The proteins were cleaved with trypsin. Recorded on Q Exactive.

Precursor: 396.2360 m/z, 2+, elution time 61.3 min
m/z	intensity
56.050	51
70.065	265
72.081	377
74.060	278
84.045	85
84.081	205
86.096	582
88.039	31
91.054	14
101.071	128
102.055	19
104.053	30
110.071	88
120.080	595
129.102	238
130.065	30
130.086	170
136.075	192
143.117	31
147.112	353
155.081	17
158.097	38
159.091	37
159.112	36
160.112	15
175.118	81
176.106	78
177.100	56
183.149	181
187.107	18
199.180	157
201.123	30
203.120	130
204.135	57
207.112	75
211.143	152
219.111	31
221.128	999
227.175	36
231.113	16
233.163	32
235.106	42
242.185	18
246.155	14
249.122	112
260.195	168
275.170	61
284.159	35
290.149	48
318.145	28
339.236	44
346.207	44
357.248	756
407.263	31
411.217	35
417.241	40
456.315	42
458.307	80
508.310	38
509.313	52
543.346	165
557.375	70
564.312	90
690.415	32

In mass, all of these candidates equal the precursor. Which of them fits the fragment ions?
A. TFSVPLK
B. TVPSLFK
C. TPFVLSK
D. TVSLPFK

Select A (TFSVPLK). The b and y ion matches total 7 for A, 4 for B, 2 for C and 3 for D.

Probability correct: 0.99
Matched peaks: {"imm(P)": 70.065, "imm(V)": 72.081, "a1": 74.060, "imm(K-NH3)": 84.081, "imm(L/I)": 86.096, "imm(F)": 120.080, "y1-H2O": 129.102, "y1-NH3": 130.086, "y1": 147.112, "internal SV-CO": 159.112, "internal PL-CO": 183.149, "internal SV": 187.107, "internal FS-CO": 207.112, "internal PL": 211.143, "a2": 221.128, "b2-H2O": 231.113, "internal FS": 235.106, "y2-H2O": 242.185, "b2": 249.122, "y2": 260.195, "internal SVP": 284.159, "b3-H2O": 318.145, "y3-H2O": 339.236, "y3": 357.248, "y4": 456.315, "y5": 543.346, "y6": 690.415}